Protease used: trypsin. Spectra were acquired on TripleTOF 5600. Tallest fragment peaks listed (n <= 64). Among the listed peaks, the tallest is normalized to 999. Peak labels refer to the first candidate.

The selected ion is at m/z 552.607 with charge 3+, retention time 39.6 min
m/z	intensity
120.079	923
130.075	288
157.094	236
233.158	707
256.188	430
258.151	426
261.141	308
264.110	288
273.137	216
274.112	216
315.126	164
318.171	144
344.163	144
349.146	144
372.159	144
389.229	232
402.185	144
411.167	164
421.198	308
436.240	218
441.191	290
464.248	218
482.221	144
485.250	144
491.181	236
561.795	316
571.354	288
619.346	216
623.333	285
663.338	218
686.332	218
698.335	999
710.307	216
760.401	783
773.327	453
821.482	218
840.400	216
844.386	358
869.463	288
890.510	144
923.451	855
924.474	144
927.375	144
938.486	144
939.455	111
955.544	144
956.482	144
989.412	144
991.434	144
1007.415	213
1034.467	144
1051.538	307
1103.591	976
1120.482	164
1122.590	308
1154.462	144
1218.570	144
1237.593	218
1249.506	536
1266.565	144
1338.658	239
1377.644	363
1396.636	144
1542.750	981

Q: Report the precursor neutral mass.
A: 1654.799 Da, obtained as 3 × (m/z − 1.00728).

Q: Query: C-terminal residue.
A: Lysine (K).

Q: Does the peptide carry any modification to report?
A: No, there is none to report.

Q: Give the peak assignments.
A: 120.08 = imm F, 258.15 = y_2-H2O, 561.80 = y_9²⁺, 623.33 = y_5, 698.34 = y_12²⁺, 760.40 = y_6, 923.45 = y_7, 1051.54 = y_8, 1237.59 = y_10, 1338.66 = y_11, 1377.64 = y_12-H2O, 1542.75 = y_13

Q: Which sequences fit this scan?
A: LFGTDAQYHAYIEK
Probability correct: 0.99
Alternative assignments: -